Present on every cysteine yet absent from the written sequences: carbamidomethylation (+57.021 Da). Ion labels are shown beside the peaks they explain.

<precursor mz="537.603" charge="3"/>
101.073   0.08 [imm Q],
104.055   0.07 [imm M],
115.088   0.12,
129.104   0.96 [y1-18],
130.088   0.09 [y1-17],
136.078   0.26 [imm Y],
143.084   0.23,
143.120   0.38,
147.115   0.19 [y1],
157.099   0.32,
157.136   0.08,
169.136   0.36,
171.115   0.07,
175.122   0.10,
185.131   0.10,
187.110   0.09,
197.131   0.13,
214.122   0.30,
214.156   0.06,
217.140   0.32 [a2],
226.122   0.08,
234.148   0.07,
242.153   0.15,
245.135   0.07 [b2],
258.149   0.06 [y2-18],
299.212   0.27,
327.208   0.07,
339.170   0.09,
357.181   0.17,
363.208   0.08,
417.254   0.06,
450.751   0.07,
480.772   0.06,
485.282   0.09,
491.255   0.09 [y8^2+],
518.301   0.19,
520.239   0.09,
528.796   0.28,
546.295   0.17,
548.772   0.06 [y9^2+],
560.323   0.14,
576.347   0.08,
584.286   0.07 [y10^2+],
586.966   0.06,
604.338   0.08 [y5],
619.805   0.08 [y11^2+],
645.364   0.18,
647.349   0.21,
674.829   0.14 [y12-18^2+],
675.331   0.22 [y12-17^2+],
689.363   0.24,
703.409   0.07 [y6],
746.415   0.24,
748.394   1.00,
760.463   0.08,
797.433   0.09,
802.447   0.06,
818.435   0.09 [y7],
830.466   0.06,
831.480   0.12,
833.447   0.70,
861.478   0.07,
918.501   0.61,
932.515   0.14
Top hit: LMQAADYDVEKAEK
Posterior probability: 0.99
Mods: none; Elemental formula: C69H111N17O25S; Intensity explained: 26%; Backbone bonds with an ion: 9 of 13; Source protein: ATP-dependent Clp protease ATP-binding subunit ClpX (clpX, A0AAW9K002); Neutral mass: 1609.787 Da; Residues the ladder does not order: L1-M2, E10-E13

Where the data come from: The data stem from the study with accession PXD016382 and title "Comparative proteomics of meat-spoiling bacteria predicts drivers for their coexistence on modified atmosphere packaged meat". Sample details: material: bacterial cells; medium: meat simulation medium; time: exponential growth phase. The proteins underwent trypsin digestion. Spectra from Q Exactive HF-X, fragmentation method HCD.